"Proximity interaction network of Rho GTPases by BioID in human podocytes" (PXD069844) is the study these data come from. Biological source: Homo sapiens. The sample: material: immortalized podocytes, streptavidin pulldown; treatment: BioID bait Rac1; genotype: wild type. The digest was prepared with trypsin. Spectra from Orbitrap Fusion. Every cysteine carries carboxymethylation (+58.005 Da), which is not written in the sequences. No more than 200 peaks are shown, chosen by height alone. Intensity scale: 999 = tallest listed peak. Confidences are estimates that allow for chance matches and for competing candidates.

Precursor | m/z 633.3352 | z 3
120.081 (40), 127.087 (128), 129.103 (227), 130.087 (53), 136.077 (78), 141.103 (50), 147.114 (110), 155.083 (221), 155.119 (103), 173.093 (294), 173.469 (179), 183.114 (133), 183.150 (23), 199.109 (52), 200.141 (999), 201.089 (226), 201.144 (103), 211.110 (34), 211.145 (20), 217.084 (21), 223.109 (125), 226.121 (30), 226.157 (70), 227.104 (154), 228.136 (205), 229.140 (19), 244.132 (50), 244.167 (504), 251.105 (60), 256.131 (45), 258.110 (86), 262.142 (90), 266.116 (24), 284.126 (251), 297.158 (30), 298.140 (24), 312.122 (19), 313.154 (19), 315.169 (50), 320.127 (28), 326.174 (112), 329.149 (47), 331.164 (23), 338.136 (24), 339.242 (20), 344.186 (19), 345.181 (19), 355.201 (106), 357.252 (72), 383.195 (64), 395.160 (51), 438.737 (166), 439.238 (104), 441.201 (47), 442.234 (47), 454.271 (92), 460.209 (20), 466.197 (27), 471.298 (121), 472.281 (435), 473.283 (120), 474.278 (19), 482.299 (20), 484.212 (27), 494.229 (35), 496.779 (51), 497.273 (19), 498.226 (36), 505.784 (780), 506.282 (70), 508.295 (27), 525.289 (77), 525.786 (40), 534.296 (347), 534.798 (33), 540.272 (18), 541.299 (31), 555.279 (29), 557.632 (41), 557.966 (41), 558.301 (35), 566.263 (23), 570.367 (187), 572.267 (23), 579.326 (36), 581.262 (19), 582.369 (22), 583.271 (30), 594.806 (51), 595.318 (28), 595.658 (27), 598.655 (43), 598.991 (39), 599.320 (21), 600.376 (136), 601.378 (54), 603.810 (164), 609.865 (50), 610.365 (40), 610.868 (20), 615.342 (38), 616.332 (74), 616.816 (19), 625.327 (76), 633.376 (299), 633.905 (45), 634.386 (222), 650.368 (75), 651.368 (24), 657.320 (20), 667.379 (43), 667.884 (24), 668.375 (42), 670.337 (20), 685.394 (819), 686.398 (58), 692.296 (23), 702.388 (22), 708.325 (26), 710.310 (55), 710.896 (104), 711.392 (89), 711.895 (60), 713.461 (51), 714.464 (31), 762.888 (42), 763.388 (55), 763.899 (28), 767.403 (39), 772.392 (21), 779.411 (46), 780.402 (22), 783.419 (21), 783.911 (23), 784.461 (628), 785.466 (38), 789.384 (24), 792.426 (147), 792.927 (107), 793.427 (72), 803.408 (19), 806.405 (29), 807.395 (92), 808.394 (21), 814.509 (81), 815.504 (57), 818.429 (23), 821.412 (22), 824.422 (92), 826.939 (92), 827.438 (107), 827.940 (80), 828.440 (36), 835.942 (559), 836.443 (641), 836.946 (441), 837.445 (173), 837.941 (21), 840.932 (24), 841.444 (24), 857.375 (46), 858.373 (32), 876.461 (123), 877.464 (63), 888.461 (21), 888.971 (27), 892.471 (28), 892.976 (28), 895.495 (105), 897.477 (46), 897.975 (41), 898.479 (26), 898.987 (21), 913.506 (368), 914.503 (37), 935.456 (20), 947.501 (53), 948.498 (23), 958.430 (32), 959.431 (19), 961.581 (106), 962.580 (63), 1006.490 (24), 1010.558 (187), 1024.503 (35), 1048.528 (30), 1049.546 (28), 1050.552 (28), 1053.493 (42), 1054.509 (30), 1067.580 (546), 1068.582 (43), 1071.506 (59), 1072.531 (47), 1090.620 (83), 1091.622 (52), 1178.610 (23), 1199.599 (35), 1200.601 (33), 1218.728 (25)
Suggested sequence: NISYSDKEFTIKPLDK - confident
Mods: none | Calculated monoisotopic mass: 1896.9833 Da | Error: +0.3 ppm | Matched intensity: 37% | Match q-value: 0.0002 | Protein match: Merlin (NF2, P35240) | Residues: 263-278 | Neutral mass: 1896.984 Da
Interpreted peaks: [(147.114, "y_1"), (262.142, "y_2"), (472.281, "y_4"), (600.376, "y_5"), (713.461, "y_6"), (814.509, "y_7"), (961.581, "y_8"), (1090.620, "y_9"), (1218.728, "y_10"), (609.865, "y_10^2+"), (667.379, "y_11^2+"), (710.896, "y_12^2+"), (792.426, "y_13^2+"), (835.942, "y_14^2+"), (557.632, "y_14^3+"), (228.136, "b_2"), (315.169, "b_3"), (876.461, "b_15^2+"), (129.103, "y_1-H2O"), (130.087, "y_1-NH3"), (244.132, "y_2-H2O"), (454.271, "y_4-H2O"), (582.369, "y_5-H2O"), (783.419, "y_13-H2O^2+"), (783.911, "y_13-NH3^2+"), (826.939, "y_14-H2O^2+"), (211.110, "b_2-NH3"), (297.158, "b_3-H2O"), (298.140, "b_3-NH3"), (200.141, "a_2"), (313.154, "int(SDK-H2O)"), (320.127, "int(SYS-H2O)"), (326.174, "int(PLD)"), (331.164, "int(SDK)"), (338.136, "int(SYS)"), (339.242, "int(IKP)"), (460.209, "int(SDKE)"), (494.229, "int(YSDK)"), (120.081, "immonium F"), (136.077, "immonium Y"), (201.144, "a_2 isotope"), (229.140, "b_2 isotope"), (473.283, "y_4 isotope"), (557.966, "y_14^3+ isotope"), (558.301, "y_14^3+ 2nd isotope"), (601.378, "y_5 isotope"), (610.365, "y_10^2+ isotope"), (610.868, "y_10^2+ 2nd isotope"), (667.884, "y_11^2+ isotope"), (711.392, "y_12^2+ isotope"), (711.895, "y_12^2+ 2nd isotope"), (714.464, "y_6 isotope"), (792.927, "y_13^2+ isotope"), (793.427, "y_13^2+ 2nd isotope"), (827.438, "y_14-H2O^2+ isotope"), (827.940, "y_14-H2O^2+ 2nd isotope"), (828.440, "y_14-H2O^2+ 3rd isotope"), (836.443, "y_14^2+ isotope"), (836.946, "y_14^2+ 2nd isotope"), (837.445, "y_14^2+ 3rd isotope"), (962.580, "y_8 isotope"), (1091.622, "y_9 isotope")]
Likely co-fragmented peptide: AEGPEVDVNLPK (2+, m/z 634.33): b_2 201.089, y_2 244.167, b_3 258.110, y_3 357.252, y_4 471.298, b_5 484.212, y_5 570.367, y_6 685.394, y_7 784.461, y_8 913.506, y_9 1010.558, b_10 1024.503, y_10 1067.580